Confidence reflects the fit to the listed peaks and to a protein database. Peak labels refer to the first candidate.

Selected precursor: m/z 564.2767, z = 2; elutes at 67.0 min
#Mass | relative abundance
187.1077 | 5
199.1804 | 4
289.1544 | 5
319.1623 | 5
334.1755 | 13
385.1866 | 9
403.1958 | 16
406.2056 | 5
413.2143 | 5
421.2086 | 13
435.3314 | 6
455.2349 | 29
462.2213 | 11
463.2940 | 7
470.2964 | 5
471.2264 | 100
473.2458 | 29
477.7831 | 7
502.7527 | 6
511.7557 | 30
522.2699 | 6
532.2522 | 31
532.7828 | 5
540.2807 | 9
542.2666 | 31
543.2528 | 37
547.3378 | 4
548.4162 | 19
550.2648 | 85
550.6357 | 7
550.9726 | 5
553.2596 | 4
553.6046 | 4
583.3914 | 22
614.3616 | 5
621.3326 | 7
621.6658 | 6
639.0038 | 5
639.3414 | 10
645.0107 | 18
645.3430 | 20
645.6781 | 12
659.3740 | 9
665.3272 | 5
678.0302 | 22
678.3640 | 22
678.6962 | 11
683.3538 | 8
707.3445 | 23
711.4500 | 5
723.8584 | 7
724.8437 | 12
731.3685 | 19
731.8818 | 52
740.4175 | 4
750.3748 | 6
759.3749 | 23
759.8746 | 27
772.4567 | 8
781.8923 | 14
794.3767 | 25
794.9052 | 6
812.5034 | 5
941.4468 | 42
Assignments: y4 (406.2056), y7 +FPG (707.3445), y8 +S (794.3767), y9 +F (941.4468), y9++ (471.2264), b2 +SV (187.1077), b3 +F (334.1755), b4 +S (421.2086), b6 +FP (665.3272), b10++ (511.7557), y6-H2O (542.2666), y6-NH3 (543.2528), y9-H2O++ (462.2213), b4-H2O (403.1958), b5-H2O (550.2648), b10-H2O++ (502.7527), int PGGSR (455.2349)
Assignment: SVFSFPGGSRS
ID confidence: secure, 99%
Mods: none; Calculated monoisotopic mass: 1126.5407 Da; Error: -1.7 ppm; Matched intensity: 47%; Bonds covered: 6 of 10; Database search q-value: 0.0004; Measured neutral mass: 1126.539 Da; Stretches of unproven order: S1-V2, F5-P6, G8-R10

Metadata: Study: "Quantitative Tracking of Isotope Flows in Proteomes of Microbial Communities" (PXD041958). Recorded for this sample: organism: acid mine drainage microbial community; material: biofilm; time: time point 0; setting: laboratory bioreactor, 40 °C, aerobic. Digestion was done with trypsin. MS instrument: LTQ Orbitrap Velos | fragmentation: CID.